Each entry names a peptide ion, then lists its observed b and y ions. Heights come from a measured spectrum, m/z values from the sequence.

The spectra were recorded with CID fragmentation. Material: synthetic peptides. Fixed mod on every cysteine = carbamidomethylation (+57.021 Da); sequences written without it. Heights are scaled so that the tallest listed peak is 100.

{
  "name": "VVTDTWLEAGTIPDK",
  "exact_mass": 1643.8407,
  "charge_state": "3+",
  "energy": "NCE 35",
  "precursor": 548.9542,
  "productMz": [199.144,262.140,300.192,351.195,359.193,415.219,472.277,516.266,565.298,573.324,615.822,630.346,673.335,701.383,702.346,723.859,773.393,815.430,830.425,944.472],
  "I": [21,2,4,4,33,4,8,12,4,12,4,27,4,25,100,31,4,12,6,13],
  "ann": ["b2","y2","b3","y7^2","y3","b4","y4","b5","y10^2","y5","y11^2","y6","y12^2","y7","b6","y13^2","y14^2","b7","y8","b8"]
}

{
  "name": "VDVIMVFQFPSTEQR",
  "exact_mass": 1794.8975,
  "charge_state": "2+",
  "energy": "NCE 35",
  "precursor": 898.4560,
  "productMz": [303.178,314.171,427.255,432.220,533.268,558.296,620.300,657.364,685.332,717.353,741.874,791.408,804.432,864.421,932.491,992.480,1079.559,1139.548,1176.612,1238.616,1263.644,1364.692,1369.657,1493.734,1621.793],
  "I": [3,2,3,4,3,15,6,20,2,100,3,2,18,71,25,25,62,57,4,17,2,2,10,3,3],
  "ann": ["y2","b3","b4","y3","y4","b5","y5","b6","y11^2","y6","y12^2","y13^2","b7","y7","b8","y8","b9","y9","b10","y10","b11","b12","y11","b13","b14"]
}

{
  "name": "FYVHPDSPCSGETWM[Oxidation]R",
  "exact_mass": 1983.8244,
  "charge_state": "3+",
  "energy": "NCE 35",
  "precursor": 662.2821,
  "productMz": [254.620,274.137,305.144,311.139,322.154,369.666,398.176,410.207,441.692,472.219,508.234,521.708,547.266,552.234,570.234,595.750,609.281,613.750,624.261,644.319,688.782,719.790,738.324,739.306,759.346,788.319,795.345,832.346,837.854,846.378,882.377,905.864,919.385,943.431,1042.408,1103.462,1139.461,1190.494,1247.515,1376.558],
  "I": [3,2,8,13,10,7,8,5,21,18,66,3,33,52,93,33,100,11,36,92,90,54,31,72,13,15,56,13,48,36,49,25,7,2,7,23,3,10,3,3],
  "ann": ["y3^2","b4^2","y4^2","b2","y2","y5^2","y6^2","b3","y7^2","b8^2","y3","y8^2","b4","b9^2","y9^2","b10^2","y4","y10^2","b11^2","b5","b12^2","y12^2","y5","b13^2","b6","y13^2","y6","b14^2","y14^2","b7","y7","b15^2","y15^2","b8","y8","b9","y9","b10","b11","b12"]
}

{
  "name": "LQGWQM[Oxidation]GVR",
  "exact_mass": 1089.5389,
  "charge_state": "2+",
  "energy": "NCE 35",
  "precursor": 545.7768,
  "productMz": [175.119,242.150,299.171,331.209,425.205,478.244,485.251,489.235,606.303,613.309,760.345,792.382,849.404,916.435],
  "I": [3,22,3,5,2,6,4,16,13,1,2,7,100,5],
  "ann": ["y1","b2","b3","y3","y7^2","y4","b4","y8^2","y5","b5","b6","y6","y7","b8"]
}

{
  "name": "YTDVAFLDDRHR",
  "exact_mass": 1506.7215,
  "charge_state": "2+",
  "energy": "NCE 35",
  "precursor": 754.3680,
  "productMz": [312.178,380.145,406.212,468.279,479.214,515.265,550.251,564.799,583.306,622.313,667.312,672.836,697.319,698.333,810.403,811.417,925.430,958.485,1029.522,1040.457,1196.558,1333.617],
  "I": [18,8,1,50,5,6,6,100,29,10,2,2,7,8,6,5,10,2,2,13,9,21],
  "ann": ["y2","b3","y6^2","y3","b4","y8^2","b5","y9^2","y4","y10^2","b11^2","y11^2","b6","y5","b7","y6","b8","y7","y8","b9","b10","b11"]
}

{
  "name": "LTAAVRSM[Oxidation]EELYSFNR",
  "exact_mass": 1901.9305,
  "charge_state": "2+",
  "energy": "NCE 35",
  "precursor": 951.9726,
  "productMz": [289.162,357.213,423.729,436.230,456.282,488.250,523.262,529.251,552.771,602.769,609.313,612.383,646.285,686.326,690.845,699.415,724.335,734.361,773.870,799.410,807.895,809.388,844.907,846.450,864.917,895.431,928.452,975.493,1057.495,1104.535,1204.530,1217.620,1291.562,1380.683,1467.715,1614.783,1728.826],
  "I": [7,4,4,11,4,7,29,7,14,11,11,32,4,32,7,14,14,18,14,100,11,11,46,29,14,29,93,39,21,54,7,29,25,36,11,11,21],
  "ann": ["y2","b4","b8^2","y3","b5","b9^2","y4","y8^2","b10^2","y9^2","b11^2","b6","y10^2","y5","b12^2","b7","y11^2","b13^2","y12^2","y6","b14^2","y13^2","y14^2","b8","b15^2","y15^2","y7","b9","y8","b10","y9","b11","y10","b12","b13","b14","b15"]
}

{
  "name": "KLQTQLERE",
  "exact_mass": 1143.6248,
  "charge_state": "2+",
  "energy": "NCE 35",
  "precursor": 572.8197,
  "productMz": [242.186,304.162,370.245,433.204,452.230,471.293,499.293,508.772,546.288,599.351,674.347,712.435,775.394,841.478,903.453,1016.537],
  "I": [10,20,6,15,2,4,42,42,31,3,21,6,79,13,100,77],
  "ann": ["b2","y2","b3","y3","y7^2","b4","b8^2","y8^2","y4","b5","y5","b6","y6","b7","y7","y8"]
}